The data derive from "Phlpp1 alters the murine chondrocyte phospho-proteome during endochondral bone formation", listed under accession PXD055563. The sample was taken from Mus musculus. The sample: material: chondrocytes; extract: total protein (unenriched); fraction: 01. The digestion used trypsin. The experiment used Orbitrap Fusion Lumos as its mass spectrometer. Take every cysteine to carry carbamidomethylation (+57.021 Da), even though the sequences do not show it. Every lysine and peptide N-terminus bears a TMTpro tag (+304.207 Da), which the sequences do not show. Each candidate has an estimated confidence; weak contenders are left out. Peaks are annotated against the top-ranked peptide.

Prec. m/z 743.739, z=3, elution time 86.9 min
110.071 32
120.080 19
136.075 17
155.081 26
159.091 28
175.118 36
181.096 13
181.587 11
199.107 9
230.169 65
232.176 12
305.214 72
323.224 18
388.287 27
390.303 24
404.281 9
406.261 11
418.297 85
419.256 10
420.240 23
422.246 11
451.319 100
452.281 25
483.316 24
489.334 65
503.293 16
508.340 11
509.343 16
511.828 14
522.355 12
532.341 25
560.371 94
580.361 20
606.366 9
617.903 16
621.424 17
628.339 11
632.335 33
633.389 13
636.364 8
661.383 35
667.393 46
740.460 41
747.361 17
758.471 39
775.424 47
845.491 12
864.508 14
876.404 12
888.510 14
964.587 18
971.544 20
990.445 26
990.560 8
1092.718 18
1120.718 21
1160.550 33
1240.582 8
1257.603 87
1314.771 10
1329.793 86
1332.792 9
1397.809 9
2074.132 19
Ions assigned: y1 at 175.118 | cleaved tag at 305.214 | a1 at 390.303 | b1 at 418.297 | b2 at 489.334 | y4 at 503.293 | b3 at 560.371 | y5 at 632.335 | b5-H2O at 740.460 | y6 at 747.361 | b5 at 758.471 | y7 at 876.404 | y8 at 990.445 | y10 at 1160.550 | y11-NH3 at 1240.582 | y11 at 1257.603
Best hit: IAAPTITPGLNEDESLQR
Probability correct: 99%
Formula: C90[13C]7H162N24[15N]2O33 | Theoretical neutral mass: 2228.1973 Da | Intensity explained: 40% | Bond coverage: 12 of 17 | Protein match: Peripheral plasma membrane protein CASK (Cask, O70589) | Position in protein: 857-874 | Observed mass: 2228.195 Da | Peptide ends: one end was not made by the enzyme | Residues whose order the peaks leave open: P4-T5, I6-T7, G9-L10, S15-Q17